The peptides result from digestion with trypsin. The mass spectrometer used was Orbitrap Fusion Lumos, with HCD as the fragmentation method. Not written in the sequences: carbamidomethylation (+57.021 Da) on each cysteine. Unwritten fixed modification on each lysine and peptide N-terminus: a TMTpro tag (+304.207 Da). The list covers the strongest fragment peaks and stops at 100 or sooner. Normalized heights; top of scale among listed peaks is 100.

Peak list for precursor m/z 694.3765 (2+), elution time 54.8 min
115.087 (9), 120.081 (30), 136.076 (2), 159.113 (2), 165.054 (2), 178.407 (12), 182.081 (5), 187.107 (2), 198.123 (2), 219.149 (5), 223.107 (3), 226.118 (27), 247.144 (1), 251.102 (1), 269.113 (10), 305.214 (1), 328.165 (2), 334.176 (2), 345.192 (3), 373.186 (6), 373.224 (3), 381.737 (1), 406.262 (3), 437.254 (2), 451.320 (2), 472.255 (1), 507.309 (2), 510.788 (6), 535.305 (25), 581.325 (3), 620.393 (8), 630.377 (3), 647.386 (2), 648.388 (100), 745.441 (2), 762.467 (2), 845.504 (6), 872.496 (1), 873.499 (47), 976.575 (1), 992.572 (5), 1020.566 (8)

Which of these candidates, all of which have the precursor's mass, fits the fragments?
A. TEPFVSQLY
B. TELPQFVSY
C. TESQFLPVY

B, namely TELPQFVSY.

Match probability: 99%
What each peak is: y1 at 182.081, y2 at 269.113, b1 at 406.262, b2 at 535.305, b3 at 648.388, b4 at 745.441, b5 at 873.499, b6 at 1020.566, y2-H2O at 251.102, b3-H2O at 630.377, a2 at 507.309, a3 at 620.393, a5 at 845.504, a6 at 992.572, int VS-CO at 159.113, int VS at 187.107, int PQ-CO at 198.123, int FV-CO at 219.149, int PQ at 226.118, int FV at 247.144, int FVS at 334.176, int PQF at 373.186, int PQFV at 472.255, immonium F at 120.081, immonium Y at 136.076, tag ion at 305.214